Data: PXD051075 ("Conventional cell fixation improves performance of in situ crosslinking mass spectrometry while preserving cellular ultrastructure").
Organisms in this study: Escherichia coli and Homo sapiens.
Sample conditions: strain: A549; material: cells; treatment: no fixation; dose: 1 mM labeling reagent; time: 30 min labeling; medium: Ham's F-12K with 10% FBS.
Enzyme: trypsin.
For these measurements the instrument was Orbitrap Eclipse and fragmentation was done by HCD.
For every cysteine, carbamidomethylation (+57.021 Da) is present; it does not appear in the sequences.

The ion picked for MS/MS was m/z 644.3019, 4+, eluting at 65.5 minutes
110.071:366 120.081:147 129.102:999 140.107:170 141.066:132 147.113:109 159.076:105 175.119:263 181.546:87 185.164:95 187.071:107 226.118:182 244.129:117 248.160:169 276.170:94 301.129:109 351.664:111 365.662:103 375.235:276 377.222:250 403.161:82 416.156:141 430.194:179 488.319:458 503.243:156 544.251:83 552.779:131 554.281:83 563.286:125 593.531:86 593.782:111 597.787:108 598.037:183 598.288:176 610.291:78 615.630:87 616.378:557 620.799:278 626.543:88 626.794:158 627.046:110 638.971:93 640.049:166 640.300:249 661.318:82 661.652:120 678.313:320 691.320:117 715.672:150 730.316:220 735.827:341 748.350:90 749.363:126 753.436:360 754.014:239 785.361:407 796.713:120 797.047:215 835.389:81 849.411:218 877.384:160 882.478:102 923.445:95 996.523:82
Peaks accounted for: y5 (616.378), y4 (488.319), y13++ (785.361), H immonium (110.071), y6 (753.436), y12++ (735.827), y11++ (678.313), y10++ (620.799), y3 (375.235), y1 (175.119), y6++ (377.222), precursor-NH3++++ isotope (640.300), y18+++ (754.014), b6 (730.316), y14++ (849.411), y19+++ isotope (797.047), y19++++ isotope (598.037), b4 (430.194), y19++++ 2nd isotope (598.288), precursor-NH3++++ (640.049), b7 (877.384), y20++++ isotope (626.794), b8++ (503.243), y17+++ (715.672), F immonium (120.081), DYH internal (416.156), b9++ (552.779), y9++ (563.286), y16+++ isotope (661.652), y19+++ (796.713), DK internal (244.129), y20++++ 2nd isotope (627.046), YH internal (301.129), y19++++ (597.787), b2 (187.071), a2 (159.076), b6++ (365.662), y7 (882.478), FK internal (276.170), y20++++ (626.543), y15+++ (615.630), KDYH internal (544.251), y9-H2O++ (554.281), y16+++ (661.318), y8 (996.523), b10++ (610.291)
Best candidate: ADKDYHFKVDN[Deamidated]DENEHQLSLR
Assignment confidence: 99%
Formula: C110H164N32O40
Precursor mass error: +0.1 ppm
Share of listed intensity explained: 75%
Cleavages seen: 19 of 20
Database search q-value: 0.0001
Taxon: Homo sapiens